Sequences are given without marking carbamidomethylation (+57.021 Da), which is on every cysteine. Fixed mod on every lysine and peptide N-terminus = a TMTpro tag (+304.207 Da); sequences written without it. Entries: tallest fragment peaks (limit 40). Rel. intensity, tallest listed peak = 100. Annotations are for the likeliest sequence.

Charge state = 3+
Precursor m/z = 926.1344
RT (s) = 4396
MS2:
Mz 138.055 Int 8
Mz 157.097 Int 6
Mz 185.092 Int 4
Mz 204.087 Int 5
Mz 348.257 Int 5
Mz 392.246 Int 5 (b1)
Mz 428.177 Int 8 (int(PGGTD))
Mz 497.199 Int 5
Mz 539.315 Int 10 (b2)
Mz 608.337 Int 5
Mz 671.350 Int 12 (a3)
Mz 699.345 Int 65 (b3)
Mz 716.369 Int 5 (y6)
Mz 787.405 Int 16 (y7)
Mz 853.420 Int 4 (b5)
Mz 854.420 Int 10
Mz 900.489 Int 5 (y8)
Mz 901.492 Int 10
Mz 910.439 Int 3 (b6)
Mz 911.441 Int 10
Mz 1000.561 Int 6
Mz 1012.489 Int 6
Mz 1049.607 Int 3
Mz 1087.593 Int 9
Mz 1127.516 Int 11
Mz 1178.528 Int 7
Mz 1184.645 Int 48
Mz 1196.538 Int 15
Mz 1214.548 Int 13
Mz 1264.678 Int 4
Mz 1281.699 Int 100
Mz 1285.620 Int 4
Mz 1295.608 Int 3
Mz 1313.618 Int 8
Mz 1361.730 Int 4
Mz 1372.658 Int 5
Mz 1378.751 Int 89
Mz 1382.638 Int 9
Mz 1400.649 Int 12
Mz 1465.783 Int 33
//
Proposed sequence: SFCPGGTDSVSPPPSVIAQENLGR
Confidence in the match: 90%
Modified residues: only the fixed ones
Molecular formula: C113[13C]7H191N31[15N]2O40S
Calculated mass: 2775.3822 Da
Error: -0.3 ppm
Bonds covered: 8 of 23
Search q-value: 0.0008
From protein: (E3-independent) E2 ubiquitin-conjugating enzyme (Ube2o, A0A8I6A0W6)
Location: 310-333
Species: Rattus norvegicus
Precursor neutral mass: 2775.381 Da
Stretches of unproven order: P4-G5, T7-V16, Q19-R24

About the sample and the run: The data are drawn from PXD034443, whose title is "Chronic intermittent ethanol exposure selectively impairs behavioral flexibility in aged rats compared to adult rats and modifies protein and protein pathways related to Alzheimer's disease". The sample was sourced from Rattus norvegicus. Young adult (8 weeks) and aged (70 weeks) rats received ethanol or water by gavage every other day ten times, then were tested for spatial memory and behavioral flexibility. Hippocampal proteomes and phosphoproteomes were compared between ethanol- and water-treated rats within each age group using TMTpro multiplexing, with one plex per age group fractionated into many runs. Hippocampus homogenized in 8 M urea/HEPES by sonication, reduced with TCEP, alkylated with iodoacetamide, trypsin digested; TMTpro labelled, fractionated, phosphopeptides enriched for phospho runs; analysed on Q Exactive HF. The peptides come from proteins digested with trypsin. For these measurements the instrument was Q Exactive HF.